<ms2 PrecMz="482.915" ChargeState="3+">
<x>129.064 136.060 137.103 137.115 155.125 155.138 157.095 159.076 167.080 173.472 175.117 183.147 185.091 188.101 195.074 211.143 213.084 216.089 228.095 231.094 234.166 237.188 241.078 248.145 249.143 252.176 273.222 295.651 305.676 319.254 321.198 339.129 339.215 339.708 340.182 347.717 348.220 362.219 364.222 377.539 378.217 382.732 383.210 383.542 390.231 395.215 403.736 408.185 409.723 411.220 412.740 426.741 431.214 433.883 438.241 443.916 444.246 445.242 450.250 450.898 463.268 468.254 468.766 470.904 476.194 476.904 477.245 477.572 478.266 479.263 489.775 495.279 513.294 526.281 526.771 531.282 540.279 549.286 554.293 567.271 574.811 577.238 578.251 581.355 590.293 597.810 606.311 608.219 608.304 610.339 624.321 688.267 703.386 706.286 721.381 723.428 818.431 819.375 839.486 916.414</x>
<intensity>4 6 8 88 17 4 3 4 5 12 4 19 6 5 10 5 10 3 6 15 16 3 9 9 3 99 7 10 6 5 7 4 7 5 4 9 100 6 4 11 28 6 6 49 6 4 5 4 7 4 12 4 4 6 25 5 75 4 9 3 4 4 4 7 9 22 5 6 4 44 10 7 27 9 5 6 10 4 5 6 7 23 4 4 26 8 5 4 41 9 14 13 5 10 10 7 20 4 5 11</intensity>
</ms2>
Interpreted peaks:
ion	m/z
y(1) +K[Label:13C(6)15N(2)]	155.125
y(2) +P	252.176
y(4) +GS[Phospho]	476.194
y(5) +T	577.238
y(6) +E	706.286
y(7) +I	819.375
y(8) +P	916.414
y(9)++ +K[Label:13C(6)15N(2)]	526.771
y(1)-H2O	137.115
y(2)-H2O	234.166
y(3)-H3PO4	321.198
y(4)-H3PO4	378.217
y(5)-H3PO4	479.263
y(6)-H3PO4	608.304
y(6)-H2O	688.267
y(7)-H3PO4	721.381
y(8)-H3PO4	818.431
y(8)-H3PO4++	409.723
b(2)-H2O	241.078
b(4)-H2O	513.294
b(5)-H2O	610.339
b(5)-H2O++	305.676
b(6)-H2O	723.428
b(6)-H2O++	362.219
b(7)-H2O++	426.741
b(10)-H3PO4++	549.286
b(11)-H3PO4++	597.810
a(2)	231.094
prec-H3PO4+++	450.250
prec-H2O+++	476.904
internal PIE	340.182
prec-H2O+++ isotope	477.245
prec-H2O+++ 2nd isotope	477.572
y(5) isotope	578.251
Match: EEK[Label:13C(6)15N(2)]K[Label:13C(6)15N(2)]PIETGS[Phospho]PK[Label:13C(6)15N(2)] [confident]
Modified residues: a heavy SILAC label on K3, a heavy SILAC label on K4, phosphorylation on S10 and a heavy SILAC label on K12
Chemical formula: C40[13C]18H100N9[15N]6O24P
Cleavages seen: 8 of 11
Residues whose order the peaks leave open: E1-K3, G9-S10

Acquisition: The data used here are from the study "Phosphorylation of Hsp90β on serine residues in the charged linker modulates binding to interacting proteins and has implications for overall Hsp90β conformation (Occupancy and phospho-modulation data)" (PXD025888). Biological source: Homo sapiens. MS used: Orbitrap Fusion.